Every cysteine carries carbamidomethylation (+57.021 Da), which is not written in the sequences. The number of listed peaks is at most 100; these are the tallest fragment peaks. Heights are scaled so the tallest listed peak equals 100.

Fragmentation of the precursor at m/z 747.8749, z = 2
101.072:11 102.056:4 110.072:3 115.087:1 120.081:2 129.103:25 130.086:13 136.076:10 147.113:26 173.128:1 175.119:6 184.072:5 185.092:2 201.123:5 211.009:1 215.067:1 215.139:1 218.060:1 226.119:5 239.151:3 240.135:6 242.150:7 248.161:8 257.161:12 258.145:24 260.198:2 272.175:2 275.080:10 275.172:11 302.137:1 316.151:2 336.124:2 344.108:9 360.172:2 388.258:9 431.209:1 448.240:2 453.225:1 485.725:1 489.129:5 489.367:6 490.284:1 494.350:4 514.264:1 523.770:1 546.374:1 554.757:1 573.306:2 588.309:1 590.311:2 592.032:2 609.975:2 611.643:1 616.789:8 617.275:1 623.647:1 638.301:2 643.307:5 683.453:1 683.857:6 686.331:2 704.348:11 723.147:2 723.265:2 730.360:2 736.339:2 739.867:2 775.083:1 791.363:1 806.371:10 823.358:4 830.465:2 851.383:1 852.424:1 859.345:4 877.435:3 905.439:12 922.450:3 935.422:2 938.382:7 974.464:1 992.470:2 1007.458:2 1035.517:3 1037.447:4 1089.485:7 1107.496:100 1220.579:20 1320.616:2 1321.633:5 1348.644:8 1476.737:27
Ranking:
1. EVREQ(+0.98)YVSDIQK | very high, 98%
Bond coverage: 8 of 11 | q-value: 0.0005 | Protein's organism: Trypanosoma brucei | Precursor neutral mass: 1493.735 Da
Peak identities: y1 (147.113), y2 (275.172), y3 (388.258), y5 (590.311), b4 (514.264), b5 (643.307), b6 (806.371), b7 (905.439), b7++ (453.225), b8 (992.470), b9 (1107.496), b10 (1220.579), b11 (1348.644), y1-H2O (129.103), y1-NH3 (130.086), y2-H2O (257.161), y2-NH3 (258.145), b8-H2O (974.464), b9-H2O (1089.485), a1 (102.056), a2 (201.123), IQ internal (242.150), VSD internal (302.137), SDI internal (316.151), Imm-Q (101.072), Imm-Y (136.076)

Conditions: The material is from Trypanosoma brucei. Cleavage enzyme: trypsin. Acquisition instrument: Q Exactive. The software merged each recognised isotope cluster into one peak at charge 1.